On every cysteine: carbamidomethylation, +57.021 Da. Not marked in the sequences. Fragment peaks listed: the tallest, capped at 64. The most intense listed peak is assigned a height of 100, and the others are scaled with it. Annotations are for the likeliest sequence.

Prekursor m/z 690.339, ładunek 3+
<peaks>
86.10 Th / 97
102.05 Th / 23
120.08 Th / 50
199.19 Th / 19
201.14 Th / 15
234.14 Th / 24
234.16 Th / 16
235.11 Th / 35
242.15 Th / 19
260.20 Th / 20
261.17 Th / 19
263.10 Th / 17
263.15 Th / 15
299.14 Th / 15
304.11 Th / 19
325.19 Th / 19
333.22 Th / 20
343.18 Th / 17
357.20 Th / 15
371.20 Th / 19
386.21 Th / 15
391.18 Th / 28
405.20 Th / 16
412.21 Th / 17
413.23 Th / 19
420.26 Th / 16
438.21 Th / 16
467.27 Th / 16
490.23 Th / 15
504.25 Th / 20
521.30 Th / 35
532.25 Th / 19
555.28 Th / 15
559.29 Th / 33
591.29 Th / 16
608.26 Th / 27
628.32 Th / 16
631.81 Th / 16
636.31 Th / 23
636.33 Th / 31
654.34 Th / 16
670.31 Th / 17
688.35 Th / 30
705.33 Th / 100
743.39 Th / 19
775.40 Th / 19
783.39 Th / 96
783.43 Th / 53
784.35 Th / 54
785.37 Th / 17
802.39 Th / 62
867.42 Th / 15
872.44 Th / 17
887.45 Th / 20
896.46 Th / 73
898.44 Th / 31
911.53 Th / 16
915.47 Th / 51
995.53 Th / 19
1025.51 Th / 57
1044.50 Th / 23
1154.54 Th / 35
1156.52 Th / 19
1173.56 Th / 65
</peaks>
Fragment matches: 86.10: imm(L/I), 783.39: y7, 896.46: y8, 1173.56: b10, 802.39: b7, 1025.51: y9, 784.35: b7-H2O, 915.47: b8, 120.08: imm(F), 1154.54: y10, 559.29: b5, 898.44: b8-NH3, 636.31: y6, 1044.50: b9, 333.22: y3, 504.25: y9-H2O 2+, 1156.52: b10-NH3, 304.11: internal DTS, 670.31: b6-H2O, 263.10: internal FD
Shortlist:
1) SPVQFENLEEIFDTSVSK	0.90
Modifications: none; Monoisotopic mass: 2068.0001 Da; Bond coverage: 8 of 17; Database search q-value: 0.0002; From protein: Dystonin (DST, Q03001); Residues: 2919-2936; Protein's organism: Homo sapiens; Observed mass: 2067.995 Da; Order taken from the database: S1-F5, E6-N7, D13-S15, V16-K18

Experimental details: Sample from Homo sapiens. Deep one-shot shotgun proteome profiling of an adult human dermal fibroblast cell line using a two-meter monolithic silica C18 capillary column without prefractionation. Triplicate measurements were merged to build a customised protein database for a project on iPS cells. The digesting enzyme was trypsin. MS/MS acquired on TripleTOF 5600.